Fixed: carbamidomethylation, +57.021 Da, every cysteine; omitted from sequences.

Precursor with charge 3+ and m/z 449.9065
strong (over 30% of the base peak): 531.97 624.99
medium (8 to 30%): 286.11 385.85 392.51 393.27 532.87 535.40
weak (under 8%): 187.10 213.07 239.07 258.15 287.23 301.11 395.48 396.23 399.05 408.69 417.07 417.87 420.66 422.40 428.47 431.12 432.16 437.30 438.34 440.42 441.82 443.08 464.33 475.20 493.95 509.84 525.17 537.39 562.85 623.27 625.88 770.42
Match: VWIRDDVYPGK - 99%
Formula: C63H94N16O17 | Matched intensity: 54% | Stretches of unproven order: I3-V7, P9-K11
Fragment ions: 187.10 [y2-NH3] | 258.15 [a2] | 286.11 [b2] | 301.11 [y3] | 464.33 [y4] | 531.97 [y9(2+)] | 624.99 [y10(2+)]

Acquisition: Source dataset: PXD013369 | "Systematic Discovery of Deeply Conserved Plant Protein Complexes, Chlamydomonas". Derived from Chlamydomonas reinhardtii. Sample conditions: run type: fraction series; strain: UTEX 2337 (cell wall-less); material: whole cells; extract: nuclear extract (CelLytic PN kit); method: size exclusion fractionation (BioSep-SEC-s4000), Orbitrap Fusion; fraction: 27. enzyme=trypsin. Fragment tolerance: 0.5 m/z.